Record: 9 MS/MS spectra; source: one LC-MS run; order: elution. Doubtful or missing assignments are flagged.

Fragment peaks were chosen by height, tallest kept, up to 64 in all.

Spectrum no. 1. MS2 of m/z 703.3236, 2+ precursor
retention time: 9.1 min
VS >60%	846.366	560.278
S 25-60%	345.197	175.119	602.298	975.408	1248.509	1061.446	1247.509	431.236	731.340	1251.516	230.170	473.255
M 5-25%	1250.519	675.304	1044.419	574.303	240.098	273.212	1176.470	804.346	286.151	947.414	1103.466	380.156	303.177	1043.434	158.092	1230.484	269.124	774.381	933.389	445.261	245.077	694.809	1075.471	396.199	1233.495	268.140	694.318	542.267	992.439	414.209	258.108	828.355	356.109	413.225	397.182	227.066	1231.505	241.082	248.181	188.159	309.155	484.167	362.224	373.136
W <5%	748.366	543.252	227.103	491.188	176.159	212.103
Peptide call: [+229.1629]-DQEEDEQQR
Conf.: very high, 99%
Calculated monoisotopic mass: 1404.6320 Da
What each peak is:
158.092 y1-NH3
175.119 y1
227.066 ED-H2O internal
230.170 tag ion
240.098 QE-H2O internal
245.077 ED internal
258.108 QE internal
286.151 y2-NH3
303.177 y2
345.197 b1
373.136 DEQ internal
413.225 y3-H2O
414.209 y3-NH3
431.236 y3
445.261 a2
473.255 b2
542.267 y4-H2O
543.252 y4-NH3
560.278 y4
574.303 a3
602.298 b3
675.304 y5
694.318 parent-H2O(2+)
694.809 parent-NH3(2+)
731.340 b4
804.346 y6
828.355 b5-H2O
846.366 b5
933.389 y7
947.414 a6
975.408 b6
1043.434 y8-H2O
1044.419 y8-NH3
1061.446 y8
1075.471 a7
1103.466 b7

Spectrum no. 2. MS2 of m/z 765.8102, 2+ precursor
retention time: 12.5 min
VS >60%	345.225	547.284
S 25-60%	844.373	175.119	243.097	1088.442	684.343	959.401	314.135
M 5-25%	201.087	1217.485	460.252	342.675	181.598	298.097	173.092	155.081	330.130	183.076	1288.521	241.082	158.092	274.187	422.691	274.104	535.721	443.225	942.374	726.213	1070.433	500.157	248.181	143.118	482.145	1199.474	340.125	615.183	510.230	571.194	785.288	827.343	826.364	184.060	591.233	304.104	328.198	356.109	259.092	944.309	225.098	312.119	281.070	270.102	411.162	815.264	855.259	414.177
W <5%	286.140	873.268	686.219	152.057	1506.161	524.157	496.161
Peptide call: [+42.0106]-AEAEEDC[+57.0215]HSDAVR
Conf.: very high, 99%
Calculated monoisotopic mass: 1529.6053 Da
What each peak is:
158.092 y1-NH3
173.092 EA-CO internal
175.119 y1
183.076 EA-H2O internal
201.087 EA internal
225.098 HS internal
241.082 EE-H2O internal
243.097 b2
259.092 EE internal
270.102 C[+57.0215]H-CO internal
274.104 SDA internal
274.187 y2
286.140 a3
298.097 C[+57.0215]H internal
312.119 EAE-H2O internal
314.135 b3
328.198 y3-NH3
330.130 EAE internal
340.125 HSD internal
342.675 y6(2+)
345.225 y3
411.162 HSDA internal
414.177 y7-NH3(2+)
422.691 y7(2+)
443.225 y4-NH3
460.252 y4
500.157 DC[+57.0215]HS internal
535.721 y9-H2O(2+)
547.284 y5
684.343 y6
826.364 y7-H2O
827.343 y7-NH3
844.373 y7
942.374 y8-NH3
959.401 y8
1070.433 y9-H2O
1088.442 y9
1199.474 y10-H2O
1217.485 y10
1288.521 y11

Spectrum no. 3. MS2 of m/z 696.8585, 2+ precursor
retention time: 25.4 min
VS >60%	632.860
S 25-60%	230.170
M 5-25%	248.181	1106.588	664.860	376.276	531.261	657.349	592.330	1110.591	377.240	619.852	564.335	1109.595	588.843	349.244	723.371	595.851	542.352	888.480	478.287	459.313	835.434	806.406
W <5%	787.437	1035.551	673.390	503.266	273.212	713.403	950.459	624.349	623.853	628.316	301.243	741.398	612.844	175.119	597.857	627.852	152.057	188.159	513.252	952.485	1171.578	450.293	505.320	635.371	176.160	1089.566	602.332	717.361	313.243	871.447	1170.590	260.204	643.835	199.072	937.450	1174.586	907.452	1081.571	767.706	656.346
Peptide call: [+229.1629]-FTNMM[+15.9949]M[+15.9949]K[+229.1629]
Conf.: low, 55%
What each peak is:
230.170 tag ion
349.244 a1
376.276 y1
377.240 b1
450.293 a2
459.313 y2-CH4SO
478.287 b2
564.335 a3
592.330 b3
664.860 parent-CH4SO(2+)
723.371 b4
806.406 b5-CH4SO
952.485 y6-CH4SO

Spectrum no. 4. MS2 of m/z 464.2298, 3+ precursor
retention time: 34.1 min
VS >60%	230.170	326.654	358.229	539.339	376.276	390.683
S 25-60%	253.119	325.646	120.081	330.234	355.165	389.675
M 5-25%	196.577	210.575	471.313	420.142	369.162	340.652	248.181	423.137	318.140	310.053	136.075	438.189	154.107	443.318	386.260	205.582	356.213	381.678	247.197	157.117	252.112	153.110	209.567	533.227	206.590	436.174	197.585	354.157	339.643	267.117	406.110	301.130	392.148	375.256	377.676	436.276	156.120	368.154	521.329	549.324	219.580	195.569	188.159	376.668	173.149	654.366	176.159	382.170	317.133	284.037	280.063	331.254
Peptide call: [+229.1629]-DC[+57.0215]TMDYK[+229.1629]
Conf.: very low, 35%
What each peak is:
136.075 immonium Y
230.170 tag ion
376.276 y1
521.329 y2-H2O
539.339 y2
654.366 y3

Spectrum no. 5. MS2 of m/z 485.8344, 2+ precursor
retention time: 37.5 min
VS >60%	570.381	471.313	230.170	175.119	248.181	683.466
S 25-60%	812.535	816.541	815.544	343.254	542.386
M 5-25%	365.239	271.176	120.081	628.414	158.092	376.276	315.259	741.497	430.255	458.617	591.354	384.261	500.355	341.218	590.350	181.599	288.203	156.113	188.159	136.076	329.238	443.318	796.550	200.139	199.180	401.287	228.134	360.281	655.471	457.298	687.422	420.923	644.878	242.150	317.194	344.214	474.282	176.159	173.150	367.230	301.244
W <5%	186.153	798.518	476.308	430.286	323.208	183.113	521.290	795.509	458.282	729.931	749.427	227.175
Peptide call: [+229.1629]-LGAVLLR
Conf.: low, 55%
What each peak is:
158.092 y1-NH3
175.119 y1
199.180 LL-CO internal
227.175 LL internal
228.134 GAV internal
230.170 tag ion
271.176 y2-NH3
288.203 y2
315.259 a1
341.218 GAVL internal
343.254 b1
384.261 y3-NH3
401.287 y3
443.318 a3
471.313 b3
500.355 y4
542.386 a4
570.381 b4
628.414 y6
655.471 a5
683.466 b5
796.550 b6

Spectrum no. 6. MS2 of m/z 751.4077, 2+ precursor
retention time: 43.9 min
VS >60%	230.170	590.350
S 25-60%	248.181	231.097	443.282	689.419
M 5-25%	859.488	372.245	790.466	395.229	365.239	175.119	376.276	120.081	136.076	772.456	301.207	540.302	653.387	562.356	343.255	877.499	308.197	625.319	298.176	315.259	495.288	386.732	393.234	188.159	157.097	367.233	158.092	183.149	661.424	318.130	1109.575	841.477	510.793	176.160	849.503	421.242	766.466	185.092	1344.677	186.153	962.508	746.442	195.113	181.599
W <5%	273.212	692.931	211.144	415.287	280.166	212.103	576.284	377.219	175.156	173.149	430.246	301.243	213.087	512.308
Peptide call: [+229.1629]-YFILNSSC[+57.0215]LR
Conf.: low, 60%
What each peak is:
120.081 immonium F
136.076 immonium Y
158.092 y1-NH3
175.119 y1
230.170 tag ion
365.239 a1
393.234 b1
512.308 a2
540.302 b2
653.387 b3
766.466 b4
962.508 y8
1109.575 y9

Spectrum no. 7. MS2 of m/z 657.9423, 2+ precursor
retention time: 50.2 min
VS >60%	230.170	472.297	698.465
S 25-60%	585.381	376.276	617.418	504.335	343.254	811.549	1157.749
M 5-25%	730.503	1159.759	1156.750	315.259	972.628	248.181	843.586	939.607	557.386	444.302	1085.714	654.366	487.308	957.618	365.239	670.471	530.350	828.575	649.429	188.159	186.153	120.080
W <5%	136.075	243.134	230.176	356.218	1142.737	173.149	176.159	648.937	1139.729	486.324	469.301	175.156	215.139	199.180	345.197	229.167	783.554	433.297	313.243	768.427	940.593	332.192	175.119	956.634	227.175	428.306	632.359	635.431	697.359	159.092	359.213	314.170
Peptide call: [+229.1629]-LELLLQK[+229.1629]
Conf.: low, 45%
Also possible: [+229.1629]-LEILLQK[+229.1629] [low, 45%]
The I/L forms fit the peaks equally well.
What each peak is for the first candidate:
199.180 LL-CO internal
215.139 EL-CO internal
227.175 LL internal
230.170 tag ion
243.134 EL internal
315.259 a1
343.254 b1
356.218 ELL internal
376.276 y1
444.302 a2
469.301 ELLL internal
472.297 b2
486.324 y2-H2O
487.308 y2-NH3
504.335 y2
557.386 a3
585.381 b3
617.418 y3
648.937 parent-H2O(2+)
649.429 parent-NH3(2+)
670.471 a4
698.465 b4
730.503 y4
783.554 a5
811.549 b5
843.586 y5
939.607 b6
972.628 y6

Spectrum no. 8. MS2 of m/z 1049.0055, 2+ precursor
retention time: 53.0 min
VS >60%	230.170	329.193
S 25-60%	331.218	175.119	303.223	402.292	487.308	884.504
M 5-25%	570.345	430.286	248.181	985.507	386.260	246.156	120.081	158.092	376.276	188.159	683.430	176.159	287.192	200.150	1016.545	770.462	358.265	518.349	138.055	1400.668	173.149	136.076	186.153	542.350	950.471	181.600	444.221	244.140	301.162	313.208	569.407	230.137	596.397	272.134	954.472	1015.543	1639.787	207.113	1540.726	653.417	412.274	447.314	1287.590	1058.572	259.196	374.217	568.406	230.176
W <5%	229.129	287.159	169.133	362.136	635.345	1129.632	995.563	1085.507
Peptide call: [+229.1629]-TVGM[+15.9949]LSNM[+15.9949]ISFYDMAR
Conf.: moderate, 65%
Also possible: [+229.1629]-TVGM[+15.9949]LSNMISFYDM[+15.9949]AR [very low, 15%]; [+229.1629]-TVGMLSNM[+15.9949]ISFYDM[+15.9949]AR [very low, 10%]
The site of the modification is ambiguous.
What each peak is for the first candidate:
120.081 immonium F
136.076 immonium Y
158.092 y1-NH3
175.119 y1
229.129 y2-NH3
230.170 tag ion
246.156 y2
303.223 a1
331.218 b1
402.292 a2
412.274 b2-H2O
430.286 b2
487.308 b3
570.345 b4-CH4SO
683.430 b5-CH4SO
770.462 b6-CH4SO
884.504 b7-CH4SO
1085.507 y9-CH4SO

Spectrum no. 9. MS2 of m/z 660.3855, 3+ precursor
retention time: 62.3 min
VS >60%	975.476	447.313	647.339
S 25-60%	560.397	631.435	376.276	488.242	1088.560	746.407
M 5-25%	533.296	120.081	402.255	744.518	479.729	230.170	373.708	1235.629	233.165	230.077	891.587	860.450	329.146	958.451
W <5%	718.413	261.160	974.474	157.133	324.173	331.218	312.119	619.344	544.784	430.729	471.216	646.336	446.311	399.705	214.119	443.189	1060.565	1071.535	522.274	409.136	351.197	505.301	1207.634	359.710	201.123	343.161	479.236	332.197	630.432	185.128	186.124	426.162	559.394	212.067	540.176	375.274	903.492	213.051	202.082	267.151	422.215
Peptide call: [+229.1629]-TAMNVNDLFLAIAK[+229.1629]
Conf.: very high, 99%
Calculated monoisotopic mass: 1978.1327 Da
What each peak is:
120.081 immonium F
157.133 LA-CO internal
185.128 LA internal
186.124 NV-CO internal
202.082 ND-CO internal
214.119 NV internal
230.077 ND internal
230.170 tag ion
233.165 LF-CO internal
261.160 LF internal
329.146 VND internal
331.218 b1
332.197 FLA internal
343.161 NDL internal
376.276 y1
402.255 b2
443.189 NVND internal
447.313 y2
505.301 a3
533.296 b3
560.397 y3
619.344 a4
631.435 y4
647.339 b4
718.413 a5
744.518 y5
746.407 b5
860.450 b6
891.587 y6
958.451 b7-NH3
975.476 b7
1060.565 a8
1071.535 b8-NH3
1088.560 b8
1207.634 a9
1235.629 b9

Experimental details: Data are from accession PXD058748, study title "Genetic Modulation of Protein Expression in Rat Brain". Organism(s): Rattus norvegicus. Sample details: material: whole brain. Digestion was done with trypsin. Peptides were fragmented with HCD and the spectra were recorded on Orbitrap Fusion.